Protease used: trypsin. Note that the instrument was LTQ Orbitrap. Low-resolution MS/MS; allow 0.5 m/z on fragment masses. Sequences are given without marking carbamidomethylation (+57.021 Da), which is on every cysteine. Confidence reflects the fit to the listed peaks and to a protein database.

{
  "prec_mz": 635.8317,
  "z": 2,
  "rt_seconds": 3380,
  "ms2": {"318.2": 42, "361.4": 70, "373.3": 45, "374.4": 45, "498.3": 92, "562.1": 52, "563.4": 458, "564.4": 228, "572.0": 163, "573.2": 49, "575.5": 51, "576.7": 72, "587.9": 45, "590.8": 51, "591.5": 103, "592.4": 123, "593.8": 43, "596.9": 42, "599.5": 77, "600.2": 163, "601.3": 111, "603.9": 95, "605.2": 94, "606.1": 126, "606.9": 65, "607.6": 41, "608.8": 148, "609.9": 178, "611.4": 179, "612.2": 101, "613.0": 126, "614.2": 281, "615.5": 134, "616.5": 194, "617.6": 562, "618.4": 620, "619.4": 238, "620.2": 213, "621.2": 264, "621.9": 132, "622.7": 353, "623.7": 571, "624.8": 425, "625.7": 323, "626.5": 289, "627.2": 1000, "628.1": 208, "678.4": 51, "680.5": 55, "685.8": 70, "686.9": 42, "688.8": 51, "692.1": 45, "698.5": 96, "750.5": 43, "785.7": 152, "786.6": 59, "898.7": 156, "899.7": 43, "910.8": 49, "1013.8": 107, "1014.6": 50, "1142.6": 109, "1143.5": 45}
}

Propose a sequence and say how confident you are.
  KEDLSSIHWR, near certain

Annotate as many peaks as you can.
361.4 is y2 | 498.3 is y3 | 611.4 is y4 | 698.5 is y5 | 785.7 is y6 | 898.7 is y7 | 1013.8 is y8 | 1142.6 is y9 | 572.0 is y9^2 | 373.3 is b3 | 910.8 is b8 | 680.5 is y5-H2O | 627.2 is precursor-H2O^2 | 786.6 is y6 13C | 899.7 is y7 13C | 1014.6 is y8 13C | 1143.5 is y9 13C

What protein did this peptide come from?
Oxysterol-binding protein homolog 4 (KES1, P35844), residues 411 to 420.

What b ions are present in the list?
b3 and b8.